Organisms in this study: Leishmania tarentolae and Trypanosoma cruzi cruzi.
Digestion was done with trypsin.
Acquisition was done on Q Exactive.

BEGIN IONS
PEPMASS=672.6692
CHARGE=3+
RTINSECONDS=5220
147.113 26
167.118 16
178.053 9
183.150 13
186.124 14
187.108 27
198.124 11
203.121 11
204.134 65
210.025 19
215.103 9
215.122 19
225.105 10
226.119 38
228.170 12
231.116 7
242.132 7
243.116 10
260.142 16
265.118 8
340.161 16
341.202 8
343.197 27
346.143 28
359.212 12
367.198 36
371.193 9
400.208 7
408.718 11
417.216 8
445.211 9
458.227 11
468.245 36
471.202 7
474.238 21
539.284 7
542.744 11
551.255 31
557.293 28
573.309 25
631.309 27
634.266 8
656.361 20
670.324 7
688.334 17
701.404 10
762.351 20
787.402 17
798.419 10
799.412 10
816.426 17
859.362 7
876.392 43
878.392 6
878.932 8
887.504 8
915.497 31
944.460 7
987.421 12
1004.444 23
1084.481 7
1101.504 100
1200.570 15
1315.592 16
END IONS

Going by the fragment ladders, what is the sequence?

The precursor at m/z 672.6692 with charge 3+ has a neutral mass of 2014.986 Da.

y ions: C-terminus first, starting mass water plus a proton (19.018):
y1 147.113: +128.095 = K
y2 204.134: +57.021 = G
y3 367.198: +163.064 = Y
y4 468.245: +101.047 = T
y5 631.309: +163.064 = Y
y6 762.351: +131.042 = M
y7 876.392: +114.041 = N
y8 1004.444: +128.052 = Q
y9 1101.504: +97.060 = P
y10 1200.570: +99.066 = V
y11 1315.592: +115.022 = D
Step from the last y ion to MH+: 700.40 = a stretch that the mass alone does not identify

The b series is read from the N-terminus and starts from a proton (1.007):
b2 260.142: +259.135 = a gap consistent with K + M
b3 359.212: +99.070 = V
b4 474.238: +115.026 = D
b5 573.309: +99.071 = V
b6 701.404: +128.095 = K
b7 816.426: +115.022 = D
b8 915.497: +99.071 = V

Sequence with mass gaps: {259.135}VDVKDVPQNMYTYGK.

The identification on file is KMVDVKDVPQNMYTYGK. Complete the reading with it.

Gap 259.135 -> KM (259.135)
Peptide mass: 2014.986 Da (calculated).

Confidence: firm
Ion assignments: {"1101.50": "y9", "204.13": "y2", "876.39": "y7", "226.12": "int(PQ)", "367.20": "y3", "468.25": "y4", "915.50": "b8", "551.26": "y9^2+", "346.14": "int(MVD)", "631.31": "y5", "187.11": "y2-NH3", "343.20": "int(DVK)", "147.11": "y1", "573.31": "b5", "1004.44": "y8", "474.24": "b4", "762.35": "y6", "816.43": "b7", "260.14": "b2", "1315.59": "y11", "340.16": "int(PQN)", "1200.57": "y10", "186.12": "y2-H2O", "228.17": "int(VK)", "359.21": "b3", "987.42": "y8-NH3", "458.23": "int(DVKD)", "203.12": "int(MV-CO)", "198.12": "int(PQ-CO)", "408.72": "b7^2+", "542.74": "y9-NH3^2+", "798.42": "b7-H2O", "701.40": "b6", "243.12": "b2-NH3", "215.10": "int(VD)", "445.21": "int(MVDV)", "878.93": "y15^2+", "341.20": "b3-H2O", "634.27": "int(PQNMY)", "265.12": "int(YT)", "887.50": "a8", "400.21": "b7-NH3^2+", "1084.48": "y9-NH3", "859.36": "y7-NH3", "242.13": "b2-H2O", "231.12": "int(MV)", "944.46": "y16^2+", "471.20": "int(PQNM)"}